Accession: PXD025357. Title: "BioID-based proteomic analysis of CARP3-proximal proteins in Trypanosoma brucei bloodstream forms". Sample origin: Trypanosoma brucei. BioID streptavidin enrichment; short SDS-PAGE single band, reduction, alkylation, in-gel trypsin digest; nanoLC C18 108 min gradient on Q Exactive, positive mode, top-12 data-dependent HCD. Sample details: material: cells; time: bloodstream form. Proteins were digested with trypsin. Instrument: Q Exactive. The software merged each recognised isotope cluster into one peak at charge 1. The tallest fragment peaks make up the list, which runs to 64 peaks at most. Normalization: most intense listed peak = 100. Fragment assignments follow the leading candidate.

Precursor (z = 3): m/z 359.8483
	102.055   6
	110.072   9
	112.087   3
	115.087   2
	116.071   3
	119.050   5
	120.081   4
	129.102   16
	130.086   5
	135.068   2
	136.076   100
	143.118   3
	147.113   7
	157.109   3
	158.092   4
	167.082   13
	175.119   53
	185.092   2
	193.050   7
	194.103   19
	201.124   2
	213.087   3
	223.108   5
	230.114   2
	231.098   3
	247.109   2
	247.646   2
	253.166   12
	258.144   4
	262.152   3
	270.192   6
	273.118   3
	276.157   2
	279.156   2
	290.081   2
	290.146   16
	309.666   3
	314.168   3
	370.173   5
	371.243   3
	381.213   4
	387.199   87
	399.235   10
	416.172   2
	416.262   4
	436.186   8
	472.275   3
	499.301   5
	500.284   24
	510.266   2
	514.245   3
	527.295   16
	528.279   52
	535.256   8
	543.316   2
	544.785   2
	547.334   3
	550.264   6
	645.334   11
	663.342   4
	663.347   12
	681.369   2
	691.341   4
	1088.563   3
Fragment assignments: {"175.119": "y1 +R", "290.146": "y2 +D", "387.199": "y3 +P", "194.103": "y3(2+)", "550.264": "y4 +Y", "270.192": "b2 +LR", "399.235": "b3 +E", "528.279": "b4 +Q(deam)", "691.341": "b5 +Y", "157.109": "y1-18", "158.092": "y1-17", "273.118": "y2-17", "370.173": "y3-17", "253.166": "b2-17", "510.266": "b4-18", "371.243": "a3", "500.284": "a4", "663.347": "a5", "185.092": "internal PD-28", "213.087": "internal PD", "102.055": "immonium E", "112.087": "immonium R-17", "136.076": "immonium Y"}
Proposed peptides:
- LREQ(deam)YPDR (confidence 99%)
Modified residues: deamidation on Q4
Elemental formula: C46H72N14O16
Calculated monoisotopic mass: 1076.5251 Da
Precursor mass error: -1.9 ppm
Matched intensity: 69%
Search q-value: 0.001
Species: Trypanosoma brucei